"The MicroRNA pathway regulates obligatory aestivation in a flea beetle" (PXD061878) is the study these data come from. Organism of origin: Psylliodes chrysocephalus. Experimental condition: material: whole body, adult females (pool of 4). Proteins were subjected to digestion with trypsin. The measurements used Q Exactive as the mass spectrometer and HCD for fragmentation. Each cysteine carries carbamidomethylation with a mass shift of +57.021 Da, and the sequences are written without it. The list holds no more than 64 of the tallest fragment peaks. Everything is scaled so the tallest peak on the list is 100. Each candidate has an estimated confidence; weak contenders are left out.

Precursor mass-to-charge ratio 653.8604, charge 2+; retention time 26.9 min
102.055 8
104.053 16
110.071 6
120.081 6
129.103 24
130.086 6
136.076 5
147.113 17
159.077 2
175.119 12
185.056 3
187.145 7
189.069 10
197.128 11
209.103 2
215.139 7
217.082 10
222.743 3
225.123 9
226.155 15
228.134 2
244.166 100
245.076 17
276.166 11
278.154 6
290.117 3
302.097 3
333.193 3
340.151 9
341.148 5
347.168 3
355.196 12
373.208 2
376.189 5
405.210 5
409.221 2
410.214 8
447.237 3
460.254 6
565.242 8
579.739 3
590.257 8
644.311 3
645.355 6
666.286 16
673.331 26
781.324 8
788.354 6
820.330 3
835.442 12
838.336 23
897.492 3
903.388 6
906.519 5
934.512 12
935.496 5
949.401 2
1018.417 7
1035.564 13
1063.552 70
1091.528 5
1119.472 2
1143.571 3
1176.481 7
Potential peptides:
1. VN(-17.03)GRPLSQVEPK | 35%
2. something unlisted | 65%
Neutral mass: 1305.706 Da
Peak annotations:
* 244.17 = y2
* 1063.55 = b10
* 129.10 = y1-H2O
* 147.11 = y1
* 226.16 = y2-H2O
* 1035.56 = a10
* 835.44 = b8
* 934.51 = b9
* 355.20 = y3-H2O
* 410.21 = b4
* 102.06 = Imm-E
* 130.09 = y1-NH3
* 906.52 = a9
* 1143.57 = b11-NH3
* 409.22 = b8-H2O^2
* 373.21 = y3